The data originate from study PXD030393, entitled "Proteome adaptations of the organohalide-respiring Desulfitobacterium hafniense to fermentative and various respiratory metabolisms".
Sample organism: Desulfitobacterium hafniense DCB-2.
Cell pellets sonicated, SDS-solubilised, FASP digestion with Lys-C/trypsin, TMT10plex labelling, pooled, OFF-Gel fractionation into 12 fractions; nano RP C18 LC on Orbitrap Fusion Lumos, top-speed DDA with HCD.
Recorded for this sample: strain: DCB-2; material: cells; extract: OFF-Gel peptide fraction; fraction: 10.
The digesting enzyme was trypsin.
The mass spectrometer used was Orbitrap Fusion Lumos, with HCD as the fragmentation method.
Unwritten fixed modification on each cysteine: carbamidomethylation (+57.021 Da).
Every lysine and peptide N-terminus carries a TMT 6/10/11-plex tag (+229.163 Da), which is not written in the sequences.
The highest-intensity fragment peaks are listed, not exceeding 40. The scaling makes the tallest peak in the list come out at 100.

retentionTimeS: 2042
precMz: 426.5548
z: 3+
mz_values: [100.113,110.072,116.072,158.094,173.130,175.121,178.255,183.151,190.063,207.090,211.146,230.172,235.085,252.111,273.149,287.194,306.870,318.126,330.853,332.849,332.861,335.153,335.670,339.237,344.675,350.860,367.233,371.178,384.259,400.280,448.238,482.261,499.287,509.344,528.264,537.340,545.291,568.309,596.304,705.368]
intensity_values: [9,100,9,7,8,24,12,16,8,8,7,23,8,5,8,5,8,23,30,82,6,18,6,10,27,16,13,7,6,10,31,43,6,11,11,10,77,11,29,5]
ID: HDNHPLCR
Reliability: firm
Lower-ranked matches: -
Elemental formula: C50[13C]4H85N18[15N]O15S; Error: +10.0 ppm; Intensity explained: 62%; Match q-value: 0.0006; Species: Desulfitobacterium hafniense; Measured neutral mass: 1276.643 Da; Termini: one end was not made by the enzyme; Stretches of unproven order: none
Assigned peaks: 175.121 [y1], 335.153 [y2], 448.238 [y3], 545.291 [y4], 273.149 [y4^2+], 367.233 [b1], 482.261 [b2], 596.304 [b3], 158.094 [y1-NH3], 318.126 [y2-NH3], 528.264 [y4-NH3], 339.237 [a1], 568.309 [a3], 183.151 [PL-CO internal], 211.146 [PL internal], 252.111 [NH internal], 371.178 [PLC internal], 110.072 [imm H], 230.172 [whole tag]